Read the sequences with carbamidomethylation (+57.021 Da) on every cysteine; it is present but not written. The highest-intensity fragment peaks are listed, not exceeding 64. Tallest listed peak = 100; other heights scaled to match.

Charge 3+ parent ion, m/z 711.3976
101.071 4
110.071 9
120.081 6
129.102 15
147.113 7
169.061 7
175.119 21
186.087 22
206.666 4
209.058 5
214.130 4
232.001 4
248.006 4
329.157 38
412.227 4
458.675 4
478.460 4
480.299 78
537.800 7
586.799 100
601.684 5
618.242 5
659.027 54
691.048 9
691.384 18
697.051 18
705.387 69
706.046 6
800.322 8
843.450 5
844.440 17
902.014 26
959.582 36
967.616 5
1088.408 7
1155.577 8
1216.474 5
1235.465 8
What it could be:
1) GRDPGALRPHDPAHRPLLR selected as M+1 (90%)
Modified residues: none
Elemental formula: C92H151N35O24
Intensity explained: 60%
Bond coverage: 5 of 18
Order taken from the database: G1-R2, P4-R8, P9-D11, P12-L18
Ion assignments: 175.119 [y_1], 959.582 [y_8], 480.299 [y_8++], 902.014 [y_16++], 601.684 [y_16+++], 214.130 [b_2], 329.157 [b_3], 412.227 [b_8++], 586.799 [b_11++], 705.387 [parent-NH3+++], 110.071 [immonium H]

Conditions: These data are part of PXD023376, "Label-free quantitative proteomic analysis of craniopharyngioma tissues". The sample was obtained from Homo sapiens. Sample conditions: material: tumor tissue; clinical group: papillary craniopharyngioma. Peptides were generated by digestion with trypsin. MS instrument: Q Exactive Plus | fragmentation: HCD.